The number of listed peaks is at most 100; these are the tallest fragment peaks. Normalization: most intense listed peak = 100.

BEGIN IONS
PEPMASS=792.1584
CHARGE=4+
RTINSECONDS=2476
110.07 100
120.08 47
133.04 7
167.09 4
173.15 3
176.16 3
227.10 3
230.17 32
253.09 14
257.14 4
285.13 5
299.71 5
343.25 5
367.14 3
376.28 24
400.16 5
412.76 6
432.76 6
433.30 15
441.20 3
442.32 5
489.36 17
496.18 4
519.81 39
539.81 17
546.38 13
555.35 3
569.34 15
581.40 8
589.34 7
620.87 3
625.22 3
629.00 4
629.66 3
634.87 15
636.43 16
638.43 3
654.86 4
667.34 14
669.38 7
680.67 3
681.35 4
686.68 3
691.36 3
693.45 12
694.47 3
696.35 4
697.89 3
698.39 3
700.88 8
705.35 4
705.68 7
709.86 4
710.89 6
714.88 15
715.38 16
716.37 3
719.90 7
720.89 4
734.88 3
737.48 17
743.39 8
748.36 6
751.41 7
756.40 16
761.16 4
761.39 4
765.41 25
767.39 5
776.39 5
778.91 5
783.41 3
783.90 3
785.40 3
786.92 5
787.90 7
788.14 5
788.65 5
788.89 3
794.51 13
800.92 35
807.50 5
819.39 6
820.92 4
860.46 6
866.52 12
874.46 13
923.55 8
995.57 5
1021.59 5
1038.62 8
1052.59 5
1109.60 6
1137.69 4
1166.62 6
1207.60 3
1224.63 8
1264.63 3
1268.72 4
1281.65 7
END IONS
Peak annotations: Imm-H at 110.07 | Imm-F at 120.08 | Imm-C(cam) at 133.04 | int. PE at 227.10 | tag ion at 230.17 | b3++ at 299.71 | b1+ at 343.25 | y1+ at 376.28 | b5++ at 412.76 | int. PEVD at 441.20 | b2+ at 442.32 | y2+ at 489.36 | b7++ at 519.81 | b8++ at 569.34 | b3-NH3+ at 581.40 | b9++ at 634.87 | y3+ at 636.43 | y9++ at 709.86 | b10++ at 714.88 | b10++ isotope at 715.38 | y4+ at 737.48 | b11-H2O++ at 756.40 | b11++ at 765.41 | p-NH3++++ at 787.90 | b12++ at 800.92 | b5-NH3+ at 807.50 | y5+ at 866.52 | b13++ at 874.46 | y6+ at 995.57 | b7-NH3+ at 1021.59 | b7+ at 1038.62 | y7+ at 1109.60 | b8+ at 1137.69 | y8-NH3+ at 1207.60 | y8+ at 1224.63 | b9+ at 1268.72
Suggested sequence: [TMT6plex]-LVRPEVDVMC[Carbamidomethyl]TAFH[Carbamidomethyl]DNEETFLK[TMT6plex] (prob. 0.50); [TMT6plex]-LVRPEVDVMC[Carbamidomethyl]TAFHD[Carbamidomethyl]NEETFLK[TMT6plex] (prob. 0.10); [TMT6plex]-LVRPEVDVMC[Carbamidomethyl]TAFHDNE[Carbamidomethyl]ETFLK[TMT6plex] (prob. 0.05)
The peaks do not settle the modification site.
Precursor neutral mass: 3164.604 Da

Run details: Sample organism: Homo sapiens. The sample: material: vitreous humor. Enzymatic digestion was performed using trypsin. Spectra were recorded on Orbitrap Exploris 480 using HCD fragmentation.